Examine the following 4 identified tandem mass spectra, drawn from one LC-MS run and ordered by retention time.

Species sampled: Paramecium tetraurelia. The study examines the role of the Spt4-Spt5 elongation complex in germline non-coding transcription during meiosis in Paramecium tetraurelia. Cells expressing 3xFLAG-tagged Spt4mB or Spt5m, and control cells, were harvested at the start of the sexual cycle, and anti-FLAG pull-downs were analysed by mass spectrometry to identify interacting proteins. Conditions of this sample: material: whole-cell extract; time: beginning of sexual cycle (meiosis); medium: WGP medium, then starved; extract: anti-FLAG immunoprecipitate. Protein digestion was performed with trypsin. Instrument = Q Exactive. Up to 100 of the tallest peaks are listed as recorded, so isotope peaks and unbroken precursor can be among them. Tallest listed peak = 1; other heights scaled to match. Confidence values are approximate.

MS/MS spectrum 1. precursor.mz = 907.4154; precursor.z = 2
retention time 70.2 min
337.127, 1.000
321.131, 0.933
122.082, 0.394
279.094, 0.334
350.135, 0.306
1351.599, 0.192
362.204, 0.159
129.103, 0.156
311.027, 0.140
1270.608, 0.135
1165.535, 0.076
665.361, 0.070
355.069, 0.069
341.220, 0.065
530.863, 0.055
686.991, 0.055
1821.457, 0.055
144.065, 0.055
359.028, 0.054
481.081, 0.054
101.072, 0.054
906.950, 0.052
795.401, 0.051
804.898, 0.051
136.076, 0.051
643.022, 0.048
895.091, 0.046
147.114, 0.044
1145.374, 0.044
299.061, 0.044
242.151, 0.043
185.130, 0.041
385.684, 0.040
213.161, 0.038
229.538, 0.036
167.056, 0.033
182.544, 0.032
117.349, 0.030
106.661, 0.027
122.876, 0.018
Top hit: YDALGEGQDAEFGVTNK (prob. 90%)
Cleavages seen: 7 of 16
Identified fragments:
mz,ion
147.114,y1
362.204,y3
665.361,y6
1165.535,y11
1351.599,y13
279.094,b2
350.135,b3
129.103,y1-H2O
242.151,internal ALG
101.072,immonium Q
136.076,immonium Y

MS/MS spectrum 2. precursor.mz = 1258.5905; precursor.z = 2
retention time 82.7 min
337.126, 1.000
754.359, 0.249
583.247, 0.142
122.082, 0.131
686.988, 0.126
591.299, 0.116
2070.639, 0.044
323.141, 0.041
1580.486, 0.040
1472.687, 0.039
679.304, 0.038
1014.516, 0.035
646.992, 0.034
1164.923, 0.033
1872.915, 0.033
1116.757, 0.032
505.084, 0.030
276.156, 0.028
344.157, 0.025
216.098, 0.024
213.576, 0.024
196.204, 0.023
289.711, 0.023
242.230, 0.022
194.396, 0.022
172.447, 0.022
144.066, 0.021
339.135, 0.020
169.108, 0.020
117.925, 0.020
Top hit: QQTNQIETTNQSEFIYSDIEK (prob. 90%)
Cleavages seen: 5 of 20
Identified fragments:
mz,ion
276.156,y2
591.299,y5
754.359,y6
1014.516,y8
1472.687,y12
583.247,b5-NH3
344.157,internal QTN

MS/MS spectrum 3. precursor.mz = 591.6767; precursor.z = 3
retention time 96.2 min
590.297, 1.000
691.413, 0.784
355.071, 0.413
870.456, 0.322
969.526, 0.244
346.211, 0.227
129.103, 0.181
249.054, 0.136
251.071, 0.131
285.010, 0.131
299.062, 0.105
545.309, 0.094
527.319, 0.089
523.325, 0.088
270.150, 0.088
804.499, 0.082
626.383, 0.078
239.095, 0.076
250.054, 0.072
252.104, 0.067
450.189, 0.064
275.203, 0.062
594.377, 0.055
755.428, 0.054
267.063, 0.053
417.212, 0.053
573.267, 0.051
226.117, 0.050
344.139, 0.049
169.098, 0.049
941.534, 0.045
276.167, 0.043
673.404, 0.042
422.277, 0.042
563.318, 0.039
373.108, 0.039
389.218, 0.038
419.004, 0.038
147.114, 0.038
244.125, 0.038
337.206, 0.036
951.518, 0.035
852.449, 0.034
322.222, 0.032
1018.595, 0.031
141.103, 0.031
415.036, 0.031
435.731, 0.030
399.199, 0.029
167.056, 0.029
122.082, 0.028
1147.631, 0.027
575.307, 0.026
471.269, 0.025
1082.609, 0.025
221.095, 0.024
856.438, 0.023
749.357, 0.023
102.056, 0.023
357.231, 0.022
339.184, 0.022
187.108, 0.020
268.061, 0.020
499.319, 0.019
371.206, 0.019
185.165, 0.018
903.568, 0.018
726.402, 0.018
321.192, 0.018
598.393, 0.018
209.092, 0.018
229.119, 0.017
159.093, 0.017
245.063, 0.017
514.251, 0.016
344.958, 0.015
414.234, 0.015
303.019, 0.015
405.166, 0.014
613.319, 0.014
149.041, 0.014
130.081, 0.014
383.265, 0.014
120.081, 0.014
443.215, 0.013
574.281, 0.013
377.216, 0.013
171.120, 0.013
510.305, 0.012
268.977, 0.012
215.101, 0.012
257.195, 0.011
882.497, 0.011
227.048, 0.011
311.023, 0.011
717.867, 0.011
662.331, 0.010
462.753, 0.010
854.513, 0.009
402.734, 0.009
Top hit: DKLGIVEDVIPATFKK (prob. 99%)
Cleavages seen: 10 of 15
Identified fragments:
mz,ion
147.114,y1
422.277,y3
523.325,y4
691.413,y6
346.211,y6^2
804.499,y7
903.568,y8
1018.595,y9
1147.631,y10
414.234,b4
527.319,b5
626.383,b6
755.428,b7
870.456,b8
435.731,b8^2
969.526,b9
1082.609,b10
129.103,y1-H2O
257.195,y2-H2O
673.404,y6-H2O
337.206,y6-H2O^2
226.117,b2-H2O
852.449,b8-H2O
951.518,b9-H2O
598.393,a6
941.534,a9
141.103,internal PA-CO
169.098,internal PA
187.108,internal DV-CO
215.101,internal DV
229.119,internal VE
377.216,internal TFK
383.265,internal LGIV
417.212,internal PATF
443.215,internal VEDV
545.309,internal PATFK
102.056,immonium E
120.081,immonium F

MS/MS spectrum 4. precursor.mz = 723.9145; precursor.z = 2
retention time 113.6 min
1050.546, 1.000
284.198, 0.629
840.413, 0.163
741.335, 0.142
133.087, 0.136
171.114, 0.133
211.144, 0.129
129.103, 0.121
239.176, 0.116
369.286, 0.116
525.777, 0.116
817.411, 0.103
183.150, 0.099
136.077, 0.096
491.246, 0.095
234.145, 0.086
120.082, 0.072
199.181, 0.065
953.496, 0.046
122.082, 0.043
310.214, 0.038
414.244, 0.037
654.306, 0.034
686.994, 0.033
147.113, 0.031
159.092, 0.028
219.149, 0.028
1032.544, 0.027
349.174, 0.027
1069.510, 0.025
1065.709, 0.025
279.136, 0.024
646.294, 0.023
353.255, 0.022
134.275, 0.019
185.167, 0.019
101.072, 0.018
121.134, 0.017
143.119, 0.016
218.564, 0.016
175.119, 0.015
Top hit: LGLIPLVSYAADSK (prob. 99%)
Cleavages seen: 11 of 13
Identified fragments:
mz,ion
147.113,y1
234.145,y2
349.174,y3
491.246,y5
654.306,y6
741.335,y7
840.413,y8
953.496,y9
1050.546,y10
525.777,y10^2
171.114,b2
284.198,b3
129.103,y1-H2O
1032.544,y10-H2O
143.119,a2
183.150,internal IP-CO
211.144,internal IP
310.214,internal PLV
136.077,immonium Y